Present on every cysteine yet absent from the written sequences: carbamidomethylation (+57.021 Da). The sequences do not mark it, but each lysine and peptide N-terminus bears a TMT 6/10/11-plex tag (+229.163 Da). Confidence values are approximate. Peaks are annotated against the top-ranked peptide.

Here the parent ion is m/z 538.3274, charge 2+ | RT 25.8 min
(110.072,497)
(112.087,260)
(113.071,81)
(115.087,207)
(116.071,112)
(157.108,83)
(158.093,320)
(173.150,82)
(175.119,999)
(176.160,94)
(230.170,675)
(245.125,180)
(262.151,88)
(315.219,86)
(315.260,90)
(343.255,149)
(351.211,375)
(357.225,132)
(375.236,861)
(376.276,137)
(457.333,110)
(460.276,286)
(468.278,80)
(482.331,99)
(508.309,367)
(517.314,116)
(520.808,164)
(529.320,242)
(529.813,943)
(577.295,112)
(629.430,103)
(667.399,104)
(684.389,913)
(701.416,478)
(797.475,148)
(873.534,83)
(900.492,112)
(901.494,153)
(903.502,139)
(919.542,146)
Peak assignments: y1 at 175.119, y2 at 262.151, y3 at 375.236, y5 at 577.295, b1 at 343.255, b4 at 701.416, b4 2+ at 351.211, y1-H2O at 157.108, y1-NH3 at 158.093, y2-NH3 at 245.125, y3-H2O at 357.225, b2-NH3 at 482.331, b4-NH3 at 684.389, b5-NH3 at 797.475, a1 at 315.260, prec-H2O 2+ at 529.320, prec-NH3 2+ at 529.813, imm R-NH3 at 112.087, whole tag at 230.170
Possible peptides:
  LRSDLSR	high
PTMs: only the fixed ones | Chemical formula: C42[13C]4H83N14[15N]O14 | Theoretical neutral mass: 1074.6348 Da | Precursor mass error: +5.0 ppm | Cleavages seen: 5 of 6 | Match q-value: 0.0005

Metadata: The sample derives from Mus musculus. The sample: material: skeletal muscle. The protease used was trypsin. Data acquired on Q Exactive HF.